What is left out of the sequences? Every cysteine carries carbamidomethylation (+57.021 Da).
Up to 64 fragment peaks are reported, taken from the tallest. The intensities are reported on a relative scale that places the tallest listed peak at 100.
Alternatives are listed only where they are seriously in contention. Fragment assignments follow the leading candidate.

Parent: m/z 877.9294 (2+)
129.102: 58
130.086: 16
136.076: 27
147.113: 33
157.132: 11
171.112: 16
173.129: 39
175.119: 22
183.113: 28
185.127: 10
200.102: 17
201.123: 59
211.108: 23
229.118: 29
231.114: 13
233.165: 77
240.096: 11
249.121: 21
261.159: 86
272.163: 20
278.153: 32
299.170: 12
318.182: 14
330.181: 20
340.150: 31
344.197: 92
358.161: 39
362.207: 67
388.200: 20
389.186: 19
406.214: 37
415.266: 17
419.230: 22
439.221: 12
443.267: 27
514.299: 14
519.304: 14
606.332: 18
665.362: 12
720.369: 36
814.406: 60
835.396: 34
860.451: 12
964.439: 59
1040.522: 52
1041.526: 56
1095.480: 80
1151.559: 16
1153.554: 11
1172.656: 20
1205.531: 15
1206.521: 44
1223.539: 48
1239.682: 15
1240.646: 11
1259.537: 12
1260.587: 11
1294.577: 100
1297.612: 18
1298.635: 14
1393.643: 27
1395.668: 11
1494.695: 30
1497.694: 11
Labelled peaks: y1 147.113 | y2 278.153 | y3 406.214 | y5 606.332 | y6 720.369 | y7 835.396 | y8 964.439 | y9 1095.480 | y10 1223.539 | y11 1294.577 | y12 1393.643 | y13 1494.695 | b2 261.159 | b3 362.207 | y1-H2O 129.102 | y1-NH3 130.086 | y3-H2O 388.200 | y3-NH3 389.186 | y10-H2O 1205.531 | y10-NH3 1206.521 | b3-H2O 344.197 | b4-H2O 443.267 | b5-H2O 514.299 | a2 233.165 | internal VA 171.112 | internal TV-CO 173.129 | internal TV-H2O 183.113 | internal AQ 200.102 | internal TV 201.123 | internal FT-H2O 231.114 | internal FT 249.121 | internal VAQ 299.170 | internal FTVA 419.230
Putative peptide: IFTVAQMEDNSIQMK
Confidence: 99%
Could also be: none
Modified residues: none | Formula: C75H123N19O25S2 | Mass error: +3.6 ppm | Cleavages seen: 12 of 14

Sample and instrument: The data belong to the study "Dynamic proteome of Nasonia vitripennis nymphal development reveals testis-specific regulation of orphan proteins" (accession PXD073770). The sample analysed here came from Nasonia vitripennis. The digesting enzyme was trypsin. Which instrument? Q Exactive HF.